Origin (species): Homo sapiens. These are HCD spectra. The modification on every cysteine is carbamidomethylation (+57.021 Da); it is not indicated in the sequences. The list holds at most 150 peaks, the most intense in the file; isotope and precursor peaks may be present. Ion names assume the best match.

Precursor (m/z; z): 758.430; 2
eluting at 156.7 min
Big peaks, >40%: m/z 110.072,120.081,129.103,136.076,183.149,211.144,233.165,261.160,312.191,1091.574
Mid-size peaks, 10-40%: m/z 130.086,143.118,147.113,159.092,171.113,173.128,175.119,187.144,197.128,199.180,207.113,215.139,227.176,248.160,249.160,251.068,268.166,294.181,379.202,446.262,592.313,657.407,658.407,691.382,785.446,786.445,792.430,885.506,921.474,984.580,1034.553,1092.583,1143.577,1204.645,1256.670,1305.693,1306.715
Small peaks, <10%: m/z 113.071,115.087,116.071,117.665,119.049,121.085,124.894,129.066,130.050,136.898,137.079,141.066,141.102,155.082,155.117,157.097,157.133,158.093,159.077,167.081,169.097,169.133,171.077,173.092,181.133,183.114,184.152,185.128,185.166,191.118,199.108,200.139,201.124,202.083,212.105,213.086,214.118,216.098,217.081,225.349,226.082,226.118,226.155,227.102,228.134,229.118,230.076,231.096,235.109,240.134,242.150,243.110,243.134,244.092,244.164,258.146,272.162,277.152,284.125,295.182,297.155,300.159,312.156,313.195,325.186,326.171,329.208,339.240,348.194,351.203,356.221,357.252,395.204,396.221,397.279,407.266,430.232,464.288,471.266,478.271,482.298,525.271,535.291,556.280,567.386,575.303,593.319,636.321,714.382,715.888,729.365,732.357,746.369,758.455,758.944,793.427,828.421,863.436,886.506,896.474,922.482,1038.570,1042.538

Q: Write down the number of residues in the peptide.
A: Number of residues: 15.

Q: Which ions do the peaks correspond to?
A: {"183.149": "a2", "129.103": "y1-H2O", "211.144": "b2", "312.191": "b3", "1091.574": "y11", "592.313": "y6", "294.181": "b3-H2O", "921.474": "y9", "147.113": "y1", "792.430": "y8", "130.086": "y1-NH3", "379.202": "y3", "691.382": "y7", "1034.553": "y10", "1092.583": "y11 M+1", "248.160": "y2", "535.291": "y5", "482.298": "b5", "258.146": "int(TVG)", "214.118": "int(VGG)", "922.482": "y9 M+1", "240.134": "int(TVG-H2O)", "464.288": "b5-H2O", "793.427": "y8 M+1", "272.162": "int(TLG)", "407.266": "b4-H2O", "478.271": "y4", "593.319": "y6 M+1", "313.195": "b3 M+1", "295.182": "b3-H2O M+1", "184.152": "a2 M+1"}

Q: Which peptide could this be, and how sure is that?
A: PLTLGIETVGGVMTK (near certain, 99%)

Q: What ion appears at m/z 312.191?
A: That peak, m/z 312.191, is b3: the first 3 residues (PLT), charge 1+.

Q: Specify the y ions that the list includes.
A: y1, y2, y3, y4, y5, y6, y7, y8, y9, y10 and y11.

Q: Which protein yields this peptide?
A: Endoplasmic reticulum chaperone BiP (HSPA5, P11021), residues 421 to 435.

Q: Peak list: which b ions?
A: b2, b3 and b5.